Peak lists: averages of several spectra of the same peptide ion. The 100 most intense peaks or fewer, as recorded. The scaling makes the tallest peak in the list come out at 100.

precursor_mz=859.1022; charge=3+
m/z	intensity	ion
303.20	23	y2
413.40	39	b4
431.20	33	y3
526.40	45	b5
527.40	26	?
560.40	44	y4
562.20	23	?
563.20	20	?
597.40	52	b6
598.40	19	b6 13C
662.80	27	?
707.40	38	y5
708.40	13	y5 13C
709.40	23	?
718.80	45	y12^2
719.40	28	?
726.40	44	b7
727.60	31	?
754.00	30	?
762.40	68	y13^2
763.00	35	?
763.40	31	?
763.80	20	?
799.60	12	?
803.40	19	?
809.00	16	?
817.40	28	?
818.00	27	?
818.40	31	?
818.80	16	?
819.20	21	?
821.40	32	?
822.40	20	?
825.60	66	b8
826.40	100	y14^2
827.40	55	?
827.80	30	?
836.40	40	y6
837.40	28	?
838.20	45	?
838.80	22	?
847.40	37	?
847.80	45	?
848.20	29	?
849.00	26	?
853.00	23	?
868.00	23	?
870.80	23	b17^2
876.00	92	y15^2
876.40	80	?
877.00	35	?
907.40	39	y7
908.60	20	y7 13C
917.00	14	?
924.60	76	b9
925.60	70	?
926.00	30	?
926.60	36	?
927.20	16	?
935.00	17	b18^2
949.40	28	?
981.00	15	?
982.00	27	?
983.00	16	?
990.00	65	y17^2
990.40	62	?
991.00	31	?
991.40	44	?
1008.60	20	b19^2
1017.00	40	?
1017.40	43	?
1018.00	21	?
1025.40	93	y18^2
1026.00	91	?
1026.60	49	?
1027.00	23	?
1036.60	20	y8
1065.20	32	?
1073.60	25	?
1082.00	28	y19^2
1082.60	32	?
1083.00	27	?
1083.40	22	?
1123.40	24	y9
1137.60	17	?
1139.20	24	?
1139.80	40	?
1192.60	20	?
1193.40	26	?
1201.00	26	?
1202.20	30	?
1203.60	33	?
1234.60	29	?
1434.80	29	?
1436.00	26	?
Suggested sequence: AVELLAEVVQSLSLSEAEM(+15.99)EQQR - 99%
Matched intensity: 36%
Backbone bonds with an ion: 16 of 22
Order taken from the database: A1-L4, L12-L14, Q22-R23

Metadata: Origin (species): Danio rerio. MS/MS fragmentation: CID. Low-resolution MS/MS; allow 0.5 m/z on fragment masses.